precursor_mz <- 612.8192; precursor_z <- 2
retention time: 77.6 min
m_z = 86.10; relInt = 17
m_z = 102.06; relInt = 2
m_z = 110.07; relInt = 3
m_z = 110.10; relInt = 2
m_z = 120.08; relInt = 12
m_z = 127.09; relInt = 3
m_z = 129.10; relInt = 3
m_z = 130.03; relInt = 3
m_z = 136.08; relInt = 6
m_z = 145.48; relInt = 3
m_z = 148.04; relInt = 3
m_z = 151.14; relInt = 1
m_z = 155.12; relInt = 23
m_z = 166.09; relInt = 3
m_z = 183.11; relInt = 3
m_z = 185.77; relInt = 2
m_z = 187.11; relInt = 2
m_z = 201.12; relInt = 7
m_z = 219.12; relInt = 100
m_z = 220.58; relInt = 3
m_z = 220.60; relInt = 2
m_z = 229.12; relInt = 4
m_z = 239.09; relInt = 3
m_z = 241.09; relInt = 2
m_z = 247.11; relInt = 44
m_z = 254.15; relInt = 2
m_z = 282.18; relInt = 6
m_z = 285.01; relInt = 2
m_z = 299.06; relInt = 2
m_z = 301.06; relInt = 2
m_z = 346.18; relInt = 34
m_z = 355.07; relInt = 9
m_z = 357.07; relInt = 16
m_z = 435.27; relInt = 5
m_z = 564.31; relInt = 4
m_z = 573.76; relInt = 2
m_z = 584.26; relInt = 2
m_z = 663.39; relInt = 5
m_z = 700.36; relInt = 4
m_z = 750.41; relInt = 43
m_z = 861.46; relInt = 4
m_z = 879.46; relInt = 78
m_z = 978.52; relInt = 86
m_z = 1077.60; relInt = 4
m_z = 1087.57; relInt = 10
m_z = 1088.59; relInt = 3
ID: M[Oxidation]VVESVERIF
ID confidence: confident, 99%
Modifications: oxidation on M1; Precursor error: +1.5 ppm; Cleavages seen: 8 of 9; Species: Homo sapiens; Stretches of unproven order: R8-I9
Assignments:
* 166.09 = y1
* 435.27 = y3
* 564.31 = y4
* 663.39 = y5
* 750.41 = y6
* 879.46 = y7
* 978.52 = y8
* 1077.60 = y9
* 247.11 = b2
* 346.18 = b3
* 861.46 = y7-18
* 183.11 = b2-64
* 282.18 = b3-64
* 219.12 = a2
* 187.11 = int SV
* 201.12 = int VE-28
* 229.12 = int VE
* 86.10 = imm L/I
* 102.06 = imm E
* 120.08 = imm F

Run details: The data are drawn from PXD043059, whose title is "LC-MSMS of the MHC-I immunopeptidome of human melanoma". Species: Homo sapiens. Sample conditions: extract: MHC class I immunoprecipitated peptides. No protease was added before measurement. Measured on orbitrap.